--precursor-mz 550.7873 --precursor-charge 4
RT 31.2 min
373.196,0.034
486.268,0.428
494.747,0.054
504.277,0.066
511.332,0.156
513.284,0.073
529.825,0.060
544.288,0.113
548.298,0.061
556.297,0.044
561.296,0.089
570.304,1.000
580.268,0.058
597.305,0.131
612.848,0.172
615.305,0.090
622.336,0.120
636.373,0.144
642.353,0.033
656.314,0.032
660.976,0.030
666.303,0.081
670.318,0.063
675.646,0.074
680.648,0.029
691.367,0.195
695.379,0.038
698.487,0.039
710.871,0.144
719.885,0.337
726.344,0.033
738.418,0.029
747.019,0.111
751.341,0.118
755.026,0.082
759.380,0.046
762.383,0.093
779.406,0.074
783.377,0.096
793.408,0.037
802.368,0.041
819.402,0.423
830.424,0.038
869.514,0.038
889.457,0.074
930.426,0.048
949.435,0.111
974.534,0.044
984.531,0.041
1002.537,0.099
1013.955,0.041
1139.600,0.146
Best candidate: HLQEFRLTNIEGFEPNQK [very likely]
Calculated mass: 2199.1073 Da; Precursor error: +5.8 ppm; Cleavages seen: 6 of 17; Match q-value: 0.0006; Order not shown by the fragments: H1-T8, I10-E11, P15-K18
Labelled peaks:
m/z 486.268: y4
m/z 504.277: b8-H2O²⁺
m/z 513.284: b8²⁺
m/z 561.296: b9-H2O²⁺
m/z 570.304: b9²⁺
m/z 597.305: y5-H2O
m/z 615.305: y5
m/z 691.367: b11²⁺
m/z 710.871: b12-H2O²⁺
m/z 719.885: b12²⁺
m/z 762.383: y6
m/z 793.408: b13²⁺
m/z 802.368: y7-NH3
m/z 819.402: y7
m/z 930.426: y8-H2O
m/z 1139.600: b9

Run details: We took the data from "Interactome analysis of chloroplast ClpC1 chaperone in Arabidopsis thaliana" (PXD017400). Source species: Arabidopsis thaliana. Experimental condition: material: rosette leaf, StrepTactin affinity eluate. Digestion protease: trypsin. The instrument used was Q Exactive.